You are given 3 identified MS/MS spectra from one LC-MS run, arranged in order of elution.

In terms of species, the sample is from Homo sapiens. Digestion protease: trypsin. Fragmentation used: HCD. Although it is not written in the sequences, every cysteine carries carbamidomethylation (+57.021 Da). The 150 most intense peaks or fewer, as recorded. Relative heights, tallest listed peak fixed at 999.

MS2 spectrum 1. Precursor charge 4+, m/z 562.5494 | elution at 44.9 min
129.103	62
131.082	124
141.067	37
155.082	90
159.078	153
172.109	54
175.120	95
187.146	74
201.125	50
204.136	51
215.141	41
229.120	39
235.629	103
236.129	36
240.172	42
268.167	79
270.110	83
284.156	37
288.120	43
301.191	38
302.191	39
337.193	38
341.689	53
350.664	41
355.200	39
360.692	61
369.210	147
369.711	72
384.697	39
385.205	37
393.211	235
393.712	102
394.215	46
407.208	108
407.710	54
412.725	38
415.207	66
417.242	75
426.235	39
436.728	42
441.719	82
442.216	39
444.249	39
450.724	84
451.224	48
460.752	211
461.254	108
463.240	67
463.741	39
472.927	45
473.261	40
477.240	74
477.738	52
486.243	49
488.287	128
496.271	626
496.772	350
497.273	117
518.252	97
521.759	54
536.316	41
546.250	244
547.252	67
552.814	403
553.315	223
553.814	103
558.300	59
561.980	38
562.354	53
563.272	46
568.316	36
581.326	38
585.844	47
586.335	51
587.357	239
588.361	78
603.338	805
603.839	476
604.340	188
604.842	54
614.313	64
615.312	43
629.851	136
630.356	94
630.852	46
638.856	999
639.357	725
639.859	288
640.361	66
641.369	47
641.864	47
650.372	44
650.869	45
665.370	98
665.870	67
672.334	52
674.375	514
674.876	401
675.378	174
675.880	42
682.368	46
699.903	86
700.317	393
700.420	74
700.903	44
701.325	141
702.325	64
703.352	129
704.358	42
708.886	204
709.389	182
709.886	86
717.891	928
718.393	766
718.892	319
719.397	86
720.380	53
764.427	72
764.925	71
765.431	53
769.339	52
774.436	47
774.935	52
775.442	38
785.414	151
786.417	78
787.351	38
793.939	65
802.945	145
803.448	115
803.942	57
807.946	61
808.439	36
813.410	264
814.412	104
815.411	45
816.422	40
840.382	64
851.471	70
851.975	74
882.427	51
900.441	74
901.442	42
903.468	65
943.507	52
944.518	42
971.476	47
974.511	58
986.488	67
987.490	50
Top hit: GSRNMPGLSAATLASLGGTSSRR
Chance of being right: 0.99
From protein: Leucine-rich repeat flightless-interacting protein 1 (LRRFIP1, Q32MZ4)
Position in protein: 96-118
Order not shown by the fragments: G1-N4, S15-L16, G17-R22
Peak annotations: 638.856 -> y13^2, 717.891 -> y15^2, 603.338 -> y12^2, 718.393 -> y15^2+i, 639.357 -> y13^2+i, 496.271 -> y10^2, 674.375 -> y14^2, 603.839 -> y12^2+i, 552.814 -> y11^2, 674.876 -> y14^2+i, 496.772 -> y10^2+i, 718.892 -> y15^2+2i, 639.859 -> y13^2+2i, 813.410 -> b8, 546.250 -> b5, 553.315 -> y11^2+i, 460.752 -> y9^2, 708.886 -> y15-H2O^2, 604.340 -> y12^2+2i, 709.389 -> y15-H2O^2+i, 675.378 -> y14^2+2i, 785.414 -> a8, 802.945 -> y17^2, 629.851 -> y13-H2O^2, 703.352 -> y7-NH3, 497.273 -> int(PGLSAA), 803.448 -> y17^2+i, 407.208 -> b8^2, 461.254 -> y9^2+i, 814.412 -> b8+i, 553.814 -> y11^2+2i, 665.370 -> y14-H2O^2, 518.252 -> a5, 175.120 -> y1, 630.356 -> y13-H2O^2+i, 155.082 -> int(PG), 709.886 -> y15-H2O^2+2i, 719.397 -> y15^2+3i, 450.724 -> b9^2, 441.719 -> b9-H2O^2, 268.167 -> int(PGL), 786.417 -> a8+i, 477.240 -> b10-H2O^2, 187.146 -> int(TL-CO), 900.441 -> b9, 851.975 -> y18^2+i, 851.471 -> y18^2, 547.252 -> b5+i, 665.870 -> y14-H2O^2+i, 640.361 -> y13^2+3i, 415.207 -> b4, 793.939 -> y17-H2O^2, 903.468 -> y9-NH3, 360.692 -> y7^2, 974.511 -> y10-NH3, 803.942 -> y17^2+2i, 604.842 -> y12^2+3i, 521.759 -> b11^2, 407.710 -> b8^2+i, 720.380 -> y7, 477.738 -> b10-H2O^2+i, 774.935 -> y16^2+i, 882.427 -> b9-H2O, 201.125 -> int(LS), 486.243 -> b10^2, 451.224 -> b9^2+i, 774.436 -> y16^2, 971.476 -> b10, 630.852 -> y13-H2O^2+2i, 815.411 -> b8+2i, 675.880 -> y14^2+3i, 901.442 -> b9+i, 704.358 -> y7-NH3+i, 215.141 -> int(TL), 350.664 -> b7^2, 426.235 -> y13^3, 442.216 -> b9-H2O^2+i, 355.200 -> int(PGLS), 775.442 -> y16^2+2i
Probably co-isolated: ASEVEVKNEIVANVGK/3 at m/z 562.64, with 159.078 -> b2, 204.136 -> y2, 288.120 -> b3, 488.287 -> y5, 587.357 -> y6, 986.488 -> b9

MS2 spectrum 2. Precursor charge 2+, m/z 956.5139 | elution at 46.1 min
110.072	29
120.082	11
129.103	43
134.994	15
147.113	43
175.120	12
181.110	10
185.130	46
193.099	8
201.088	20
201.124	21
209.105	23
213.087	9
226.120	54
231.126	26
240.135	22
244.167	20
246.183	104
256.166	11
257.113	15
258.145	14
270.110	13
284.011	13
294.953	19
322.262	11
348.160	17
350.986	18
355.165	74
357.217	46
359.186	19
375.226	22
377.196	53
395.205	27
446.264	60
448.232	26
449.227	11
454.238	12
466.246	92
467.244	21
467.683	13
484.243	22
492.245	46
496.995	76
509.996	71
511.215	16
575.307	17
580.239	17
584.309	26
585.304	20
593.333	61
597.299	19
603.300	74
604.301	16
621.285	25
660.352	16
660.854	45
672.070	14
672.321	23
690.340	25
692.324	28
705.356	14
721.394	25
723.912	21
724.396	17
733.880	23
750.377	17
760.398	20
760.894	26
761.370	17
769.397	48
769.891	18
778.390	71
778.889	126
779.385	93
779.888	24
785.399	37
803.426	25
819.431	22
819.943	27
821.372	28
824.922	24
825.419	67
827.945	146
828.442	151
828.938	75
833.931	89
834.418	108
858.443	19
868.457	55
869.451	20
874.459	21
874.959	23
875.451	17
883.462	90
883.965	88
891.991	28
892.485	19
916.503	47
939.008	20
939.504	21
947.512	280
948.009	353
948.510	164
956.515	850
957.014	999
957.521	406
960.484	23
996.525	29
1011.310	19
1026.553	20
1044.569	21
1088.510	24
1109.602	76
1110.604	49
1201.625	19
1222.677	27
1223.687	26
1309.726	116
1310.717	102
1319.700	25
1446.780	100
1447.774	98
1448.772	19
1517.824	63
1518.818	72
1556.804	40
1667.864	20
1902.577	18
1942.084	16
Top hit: EKHAHSILQFQFAEVK
Chance of being right: 0.99
From protein: Leucine-rich repeat flightless-interacting protein 1 (LRRFIP1, Q32MZ4)
Position in protein: 223-238
Order not shown by the fragments: none
Peak annotations: 957.014 -> prec^2+i, 956.515 -> prec^2, 957.521 -> prec^2+2i, 948.009 -> prec-H2O^2+i, 947.512 -> prec-H2O^2, 948.510 -> prec-H2O^2+2i, 828.442 -> y14^2+i, 827.945 -> y14^2, 1309.726 -> y11, 246.183 -> y2, 1446.780 -> y12, 1447.774 -> y12+i, 466.246 -> b4, 883.462 -> b15^2, 833.931 -> b14^2, 883.965 -> b15^2+i, 1109.602 -> y9, 828.938 -> y14^2+2i, 603.300 -> b5, 1518.818 -> y13+i, 825.419 -> b14-NH3^2, 1517.824 -> y13, 593.333 -> y5, 446.264 -> y4, 868.457 -> y7, 377.196 -> b3-H2O, 1110.604 -> y9+i, 769.397 -> b13^2, 916.503 -> b8, 357.217 -> y3-H2O, 129.103 -> y1-H2O, 147.113 -> y1, 785.399 -> b7-H2O, 110.072 -> immonium H, 996.525 -> y8, 891.991 -> y15^2, 395.205 -> b3, 1222.677 -> y10, 1223.687 -> y10+i, 760.894 -> b13-NH3^2, 448.232 -> b4-H2O, 1319.700 -> b11, 690.340 -> b6, 803.426 -> b7, 721.394 -> y6, 824.922 -> b14-H2O^2, 874.959 -> b15-H2O^2+i, 672.321 -> b6-H2O, 733.880 -> b12^2, 209.105 -> int(HA), 819.431 -> y14-NH3^2, 375.226 -> y3, 240.135 -> b2-H2O, 1044.569 -> b9, 874.459 -> b15-H2O^2, 201.124 -> int(SI), 585.304 -> b5-H2O, 1026.553 -> b9-H2O, 760.398 -> b13-H2O^2, 201.088 -> int(AE), 1448.772 -> y12+2i, 892.485 -> y15^2+i, 348.160 -> int(FAE), 575.307 -> a5, 660.352 -> b11^2, 604.301 -> b5+i, 258.145 -> b2, 120.082 -> immonium F, 181.110 -> int(HA-CO)

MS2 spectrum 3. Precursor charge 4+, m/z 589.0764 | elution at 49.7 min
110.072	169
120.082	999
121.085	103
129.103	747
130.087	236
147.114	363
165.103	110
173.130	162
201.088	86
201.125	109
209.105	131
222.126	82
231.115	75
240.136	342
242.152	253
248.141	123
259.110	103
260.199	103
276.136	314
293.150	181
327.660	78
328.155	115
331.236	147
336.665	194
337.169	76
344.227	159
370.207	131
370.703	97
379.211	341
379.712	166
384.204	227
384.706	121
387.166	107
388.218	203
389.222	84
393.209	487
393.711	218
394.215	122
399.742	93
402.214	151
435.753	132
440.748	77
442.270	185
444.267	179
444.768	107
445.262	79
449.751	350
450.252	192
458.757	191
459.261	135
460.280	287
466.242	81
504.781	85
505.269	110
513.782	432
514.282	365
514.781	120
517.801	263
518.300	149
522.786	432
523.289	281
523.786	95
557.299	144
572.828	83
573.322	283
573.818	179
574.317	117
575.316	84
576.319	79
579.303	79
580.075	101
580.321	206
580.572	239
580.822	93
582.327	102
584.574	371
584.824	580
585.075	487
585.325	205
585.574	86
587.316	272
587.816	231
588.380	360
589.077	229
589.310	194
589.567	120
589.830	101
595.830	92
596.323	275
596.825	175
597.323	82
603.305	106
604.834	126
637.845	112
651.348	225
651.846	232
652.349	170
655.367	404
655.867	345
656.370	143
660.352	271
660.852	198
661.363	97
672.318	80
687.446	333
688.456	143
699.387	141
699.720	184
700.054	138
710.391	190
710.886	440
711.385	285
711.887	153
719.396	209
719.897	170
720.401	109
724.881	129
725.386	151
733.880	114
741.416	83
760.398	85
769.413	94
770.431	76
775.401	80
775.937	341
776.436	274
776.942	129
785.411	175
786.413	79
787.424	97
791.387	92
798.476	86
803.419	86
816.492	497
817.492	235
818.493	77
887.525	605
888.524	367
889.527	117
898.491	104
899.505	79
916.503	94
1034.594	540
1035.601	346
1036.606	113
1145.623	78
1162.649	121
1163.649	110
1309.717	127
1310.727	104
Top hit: EKHAHSILQFQFAEVKEALK
Chance of being right: 0.99
From protein: Leucine-rich repeat flightless-interacting protein 1 (LRRFIP1, Q32MZ4)
Position in protein: 223-242
Order not shown by the fragments: E1-K2, H3-A4, S6-I7, V15-K16
Peak annotations: 120.082 -> immonium F, 129.103 -> y1-H2O, 887.525 -> y8, 584.824 -> prec-NH3^4, 1034.594 -> y9, 816.492 -> y7, 585.075 -> prec-NH3^4+i, 393.209 -> b7-H2O^2, 710.886 -> y12-NH3^2, 522.786 -> b9^2, 513.782 -> b9-H2O^2, 655.367 -> y11^2, 584.574 -> prec-H2O^4, 888.524 -> y8+i, 514.282 -> b9-H2O^2+i, 147.114 -> y1, 449.751 -> b8-H2O^2, 1035.601 -> y9+i, 655.867 -> y11^2+i, 240.136 -> b2-H2O, 775.937 -> y13^2, 687.446 -> y6, 276.136 -> int(QF), 460.280 -> y4, 711.385 -> y12-NH3^2+i, 573.322 -> y10-NH3^2, 523.289 -> b9^2+i, 596.323 -> b10^2, 776.436 -> y13^2+i, 587.316 -> b10-H2O^2, 660.352 -> b11^2, 517.801 -> y9^2, 242.152 -> int(LQ), 130.087 -> y1-NH3, 817.492 -> y7+i, 651.846 -> b11-NH3^2, 587.816 -> b10-H2O^2+i, 589.077 -> prec^4, 651.348 -> b11-H2O^2, 393.711 -> b7-H2O^2+i, 719.396 -> y12^2, 585.325 -> prec-NH3^4+2i, 388.218 -> y10^3, 660.852 -> b11^2+i, 336.665 -> b6-H2O^2, 450.252 -> b8-H2O^2+i, 458.757 -> b8^2, 710.391 -> y12-H2O^2, 442.270 -> y4-H2O, 699.720 -> y18^3+i, 293.150 -> b5-H2O^2, 573.818 -> y10-NH3^2+i, 444.267 -> y8^2, 785.411 -> b7-H2O, 596.825 -> b10^2+i, 719.897 -> y12^2+i, 652.349 -> b11-NH3^2+i, 110.072 -> immonium H, 173.130 -> int(SI-CO), 344.227 -> y6^2, 711.887 -> y12-NH3^2+2i, 725.386 -> b12-H2O^2+i, 402.214 -> b7^2, 518.300 -> y9^2+i, 331.236 -> y3, 656.370 -> y11^2+2i, 688.456 -> y6+i, 699.387 -> y18^3, 700.054 -> y18^3+2i, 459.261 -> b8^2+i, 435.753 -> y8-NH3^2, 209.105 -> int(HA), 776.942 -> y13^2+2i, 724.881 -> b12-H2O^2, 1309.717 -> y11, 248.141 -> int(QF-CO), 394.215 -> b7-H2O^2+2i, 1162.649 -> y10, 514.781 -> b9-H2O^2+2i, 889.527 -> y8+2i, 574.317 -> y10-NH3^2+2i, 733.880 -> b12^2, 1036.606 -> y9+2i, 1163.649 -> y10+i, 201.125 -> int(SI), 720.401 -> y12^2+2i, 444.768 -> y8^2+i, 603.305 -> b5, 898.491 -> b8-H2O, 1310.727 -> y11+i, 260.199 -> y2, 121.085 -> immonium F+i, 523.786 -> b9^2+2i, 916.503 -> b8, 769.413 -> b13^2, 399.742 -> y7-H2O^2, 201.088 -> int(AE), 803.419 -> b7, 585.574 -> prec-NH3^4+3i, 798.476 -> y7-H2O, 760.398 -> b13-H2O^2, 389.222 -> int(LQF), 572.828 -> y10-H2O^2, 597.323 -> b10^2+2i, 466.242 -> b4, 672.318 -> b6-H2O, 786.413 -> b7-H2O+i, 1145.623 -> y10-NH3, 818.493 -> y7+2i, 337.169 -> b6-H2O^2+i